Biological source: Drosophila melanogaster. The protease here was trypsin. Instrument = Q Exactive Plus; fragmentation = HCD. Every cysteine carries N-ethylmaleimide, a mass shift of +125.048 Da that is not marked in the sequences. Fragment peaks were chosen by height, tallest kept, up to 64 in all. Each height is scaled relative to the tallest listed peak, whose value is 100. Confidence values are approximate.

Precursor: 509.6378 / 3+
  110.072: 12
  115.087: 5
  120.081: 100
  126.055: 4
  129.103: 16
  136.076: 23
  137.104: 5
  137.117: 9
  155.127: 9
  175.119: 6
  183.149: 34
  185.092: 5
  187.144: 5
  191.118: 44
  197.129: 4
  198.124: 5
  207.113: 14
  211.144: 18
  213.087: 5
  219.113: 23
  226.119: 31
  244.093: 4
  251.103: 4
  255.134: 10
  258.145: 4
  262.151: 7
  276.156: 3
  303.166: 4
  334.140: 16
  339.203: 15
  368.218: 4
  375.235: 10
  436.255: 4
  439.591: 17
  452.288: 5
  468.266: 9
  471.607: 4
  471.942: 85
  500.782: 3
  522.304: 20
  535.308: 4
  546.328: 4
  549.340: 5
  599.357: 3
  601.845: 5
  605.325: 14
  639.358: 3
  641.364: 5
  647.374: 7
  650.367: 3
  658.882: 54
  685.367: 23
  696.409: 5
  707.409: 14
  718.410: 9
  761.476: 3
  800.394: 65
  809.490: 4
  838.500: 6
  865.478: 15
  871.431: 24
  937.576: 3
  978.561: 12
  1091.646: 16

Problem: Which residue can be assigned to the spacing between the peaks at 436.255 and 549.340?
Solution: Observed difference: 113.085. Matching residue: leucine or isoleucine (L/I). Residue mass: 113.084.

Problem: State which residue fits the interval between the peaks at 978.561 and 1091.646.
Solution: The distance between the peaks is 113.085, which fits the residue mass of leucine or isoleucine (L/I), 113.084.

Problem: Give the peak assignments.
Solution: {"y1+": 155.127, "y4+": 468.266, "y5+": 605.325, "y5++": 303.166, "y6+": 718.410, "y7+": 865.478, "y8+": 978.561, "y9+": 1091.646, "y9++": 546.328, "y11++": 658.882, "y11+++": 439.591, "y12++": 707.409, "y12+++": 471.942, "b2+": 211.144, "b4+": 436.255, "b5+": 549.340, "b7+": 809.490, "y1-H2O+": 137.117, "y10-NH3++": 601.845, "y11-NH3++": 650.367, "a2+": 183.149, "PQ-CO internal": 198.124, "PQ internal": 226.119, "PQL internal": 339.203, "PQLL internal": 452.288, "PQLLF internal": 599.357, "PPQLLF internal": 696.409, "H immonium": 110.072, "F immonium": 120.081}

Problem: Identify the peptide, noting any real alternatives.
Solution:
#1 LPPQLLFIHQGQK[+8.0142] (confidence 0.99)